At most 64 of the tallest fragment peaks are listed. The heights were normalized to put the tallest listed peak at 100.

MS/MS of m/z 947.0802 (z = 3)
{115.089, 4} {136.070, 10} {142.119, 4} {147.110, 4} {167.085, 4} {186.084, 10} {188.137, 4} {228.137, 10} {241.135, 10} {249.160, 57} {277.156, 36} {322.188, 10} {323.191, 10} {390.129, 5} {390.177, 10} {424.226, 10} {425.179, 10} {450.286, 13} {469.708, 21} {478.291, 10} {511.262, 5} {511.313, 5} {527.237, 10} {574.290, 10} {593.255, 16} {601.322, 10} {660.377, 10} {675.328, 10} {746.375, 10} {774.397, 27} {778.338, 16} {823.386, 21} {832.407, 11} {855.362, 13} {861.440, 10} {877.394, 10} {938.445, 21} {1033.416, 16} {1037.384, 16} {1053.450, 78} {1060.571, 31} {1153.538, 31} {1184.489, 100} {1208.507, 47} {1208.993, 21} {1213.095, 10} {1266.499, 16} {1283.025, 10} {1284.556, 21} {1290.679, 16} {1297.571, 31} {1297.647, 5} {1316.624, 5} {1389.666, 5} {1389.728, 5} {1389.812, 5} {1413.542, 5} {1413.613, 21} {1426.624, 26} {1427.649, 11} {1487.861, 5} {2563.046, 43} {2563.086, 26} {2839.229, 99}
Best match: YIFGGHVSEYMEELMDDDEEKFR
Estimated probability: 0.99
Molecular formula: C125H179N29O43S2
Monoisotopic mass: 2838.2153 Da
Error: +1.2 ppm
Intensity explained: 63%
Bond coverage: 15 of 22
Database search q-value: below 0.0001
Neutral mass: 2838.219 Da
Residues the ladder does not order: Y1-I2, G4-H6, E9-Y10, D18-E20, F22-R23
Annotated peaks:
249.160: a2
277.156: b2
322.188: y2
424.226: b3
450.286: y3
469.708: y7++
527.237: y8++
675.328: b6
774.397: b7
778.338: y12++
823.386: y6
861.440: b8
1033.416: y16++
1053.450: y8
1153.538: b10
1184.489: y9
1208.507: y20++
1284.556: b11
1297.571: y10
1413.613: b12
1426.624: y11
2563.086: y21
2839.229: precursor

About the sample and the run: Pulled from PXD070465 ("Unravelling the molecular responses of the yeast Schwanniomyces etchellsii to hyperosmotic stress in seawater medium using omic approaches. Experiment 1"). The sample: organism: Schwanniomyces etchellsii; strain: CECT 11406; material: yeast cells. Digestion was done with trypsin. The experiment used TripleTOF 6600+ as its mass spectrometer.